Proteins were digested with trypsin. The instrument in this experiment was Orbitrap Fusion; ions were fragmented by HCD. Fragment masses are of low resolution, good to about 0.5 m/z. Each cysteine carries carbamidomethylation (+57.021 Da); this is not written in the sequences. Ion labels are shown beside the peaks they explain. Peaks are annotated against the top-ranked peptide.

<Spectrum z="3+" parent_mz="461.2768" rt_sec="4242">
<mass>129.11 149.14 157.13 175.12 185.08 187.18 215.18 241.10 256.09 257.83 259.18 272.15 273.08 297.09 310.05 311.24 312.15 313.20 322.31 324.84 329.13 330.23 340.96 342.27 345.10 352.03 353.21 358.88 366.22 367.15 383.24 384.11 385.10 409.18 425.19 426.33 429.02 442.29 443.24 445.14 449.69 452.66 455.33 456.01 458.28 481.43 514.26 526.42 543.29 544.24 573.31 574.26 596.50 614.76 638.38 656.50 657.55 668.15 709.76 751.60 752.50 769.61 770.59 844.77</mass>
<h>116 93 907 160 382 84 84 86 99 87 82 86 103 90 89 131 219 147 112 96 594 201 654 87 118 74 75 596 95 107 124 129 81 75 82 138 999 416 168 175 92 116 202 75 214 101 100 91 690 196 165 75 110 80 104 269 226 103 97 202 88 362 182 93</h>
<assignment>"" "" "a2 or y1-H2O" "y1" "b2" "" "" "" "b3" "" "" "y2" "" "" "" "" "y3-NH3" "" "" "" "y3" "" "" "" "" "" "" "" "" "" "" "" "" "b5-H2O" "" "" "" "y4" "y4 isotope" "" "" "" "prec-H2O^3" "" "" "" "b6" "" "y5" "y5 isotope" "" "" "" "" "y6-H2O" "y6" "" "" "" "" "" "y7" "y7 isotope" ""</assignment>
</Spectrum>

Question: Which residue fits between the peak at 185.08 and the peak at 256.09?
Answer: A residue mass of 71.04, that of alanine (A), matches the observed gap of 71.01.

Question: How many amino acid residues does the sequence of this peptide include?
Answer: 14 residues in total.

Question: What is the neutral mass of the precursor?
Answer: The expression (m/z − 1.00728) × 3 evaluates to 1380.809 Da.

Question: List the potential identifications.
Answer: ALAGNSVLLTLGPR
P(correct): 0.99
Alternative assignments: none in contention

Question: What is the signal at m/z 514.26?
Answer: m/z 514.26 corresponds to b6, i.e. the first 6 residues (ALAGNS), charge 1+.

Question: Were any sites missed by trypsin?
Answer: None were missed.

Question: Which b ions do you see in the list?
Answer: b2, b3 and b6.

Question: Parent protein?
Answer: Uncharacterized protein (KEC54_11315, A0A2N9ATB1), residues 198 to 211 (other genes whose proteins hold it: 1).